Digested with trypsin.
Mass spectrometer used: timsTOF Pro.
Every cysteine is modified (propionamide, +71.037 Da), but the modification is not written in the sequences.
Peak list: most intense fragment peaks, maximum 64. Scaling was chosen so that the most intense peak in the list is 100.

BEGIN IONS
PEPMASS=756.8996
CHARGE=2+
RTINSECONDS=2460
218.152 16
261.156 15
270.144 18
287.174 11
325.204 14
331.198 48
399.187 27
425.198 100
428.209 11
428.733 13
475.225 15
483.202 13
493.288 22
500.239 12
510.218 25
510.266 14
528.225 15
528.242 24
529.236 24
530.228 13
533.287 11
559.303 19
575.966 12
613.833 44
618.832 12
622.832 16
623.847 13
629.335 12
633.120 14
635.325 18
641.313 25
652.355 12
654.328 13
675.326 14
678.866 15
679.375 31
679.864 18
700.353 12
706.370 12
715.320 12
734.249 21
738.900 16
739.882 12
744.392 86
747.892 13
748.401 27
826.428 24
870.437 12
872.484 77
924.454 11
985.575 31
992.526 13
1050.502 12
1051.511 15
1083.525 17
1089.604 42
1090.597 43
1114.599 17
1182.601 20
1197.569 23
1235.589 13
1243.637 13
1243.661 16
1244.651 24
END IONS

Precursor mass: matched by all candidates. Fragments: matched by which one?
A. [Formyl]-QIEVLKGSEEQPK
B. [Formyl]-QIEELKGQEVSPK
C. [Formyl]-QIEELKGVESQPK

Choice B ([Formyl]-QIEELKGQEVSPK). The b and y ions that match come to 6 for A, 17 for B and 13 for C.

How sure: very likely, 90%
Interpreted peaks: 331.20 y3 +SPK, 559.30 y5 +EV, 744.39 y7 +GQ, 872.48 y8 +K, 985.58 y9 +L, 493.29 y9++, 1114.60 y10 +E, 1243.66 y11 +E, 678.87 y12++ +I, 270.14 b2 +[Formyl]-QI, 399.19 b3 +E, 528.23 b4 +E, 641.31 b5 +L, 826.43 b7 +KG, 1083.53 b9 +QE, 1182.60 b10 +V, 635.33 b11++ +S, 510.22 b4-H2O, 675.33 b12-NH3++, 747.89 p-H2O++